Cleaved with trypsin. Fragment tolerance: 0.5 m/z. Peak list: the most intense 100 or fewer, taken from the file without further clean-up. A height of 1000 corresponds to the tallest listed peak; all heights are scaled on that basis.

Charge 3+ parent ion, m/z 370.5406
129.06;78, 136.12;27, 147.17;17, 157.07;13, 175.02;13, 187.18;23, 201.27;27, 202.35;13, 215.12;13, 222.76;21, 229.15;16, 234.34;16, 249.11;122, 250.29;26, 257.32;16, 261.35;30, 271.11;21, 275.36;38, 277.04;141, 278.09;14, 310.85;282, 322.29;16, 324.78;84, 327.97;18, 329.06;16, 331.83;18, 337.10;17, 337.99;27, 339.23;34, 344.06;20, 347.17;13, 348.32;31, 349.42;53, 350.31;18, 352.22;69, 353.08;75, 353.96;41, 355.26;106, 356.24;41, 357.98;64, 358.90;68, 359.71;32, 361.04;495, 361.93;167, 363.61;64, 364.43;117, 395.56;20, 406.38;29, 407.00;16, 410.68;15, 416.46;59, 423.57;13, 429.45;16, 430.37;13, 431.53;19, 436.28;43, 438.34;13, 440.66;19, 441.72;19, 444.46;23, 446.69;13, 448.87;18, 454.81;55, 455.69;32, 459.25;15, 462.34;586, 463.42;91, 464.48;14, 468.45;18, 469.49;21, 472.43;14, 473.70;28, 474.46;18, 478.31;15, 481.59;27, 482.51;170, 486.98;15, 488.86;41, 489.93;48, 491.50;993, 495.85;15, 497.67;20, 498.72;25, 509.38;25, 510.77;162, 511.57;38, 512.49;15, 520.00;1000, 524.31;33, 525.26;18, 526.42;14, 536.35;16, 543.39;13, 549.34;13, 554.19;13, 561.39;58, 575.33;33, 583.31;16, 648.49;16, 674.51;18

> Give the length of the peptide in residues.
11 residues in total.

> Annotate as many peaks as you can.
y4 (462.34); y5 +V (561.39); y9++ (491.50); y10++ +G (520.00); b2 +AG (129.06); b5 +GLH (436.28); b7++ +IV (324.78); y9-H2O++ (482.51); y10-H2O++ (510.77); y4 isotope (463.42)

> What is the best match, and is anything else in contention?
1. AGGLHIVGTER (almost certain, 99%)

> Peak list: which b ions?
b2, b5 and b7.

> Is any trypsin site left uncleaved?
It has none.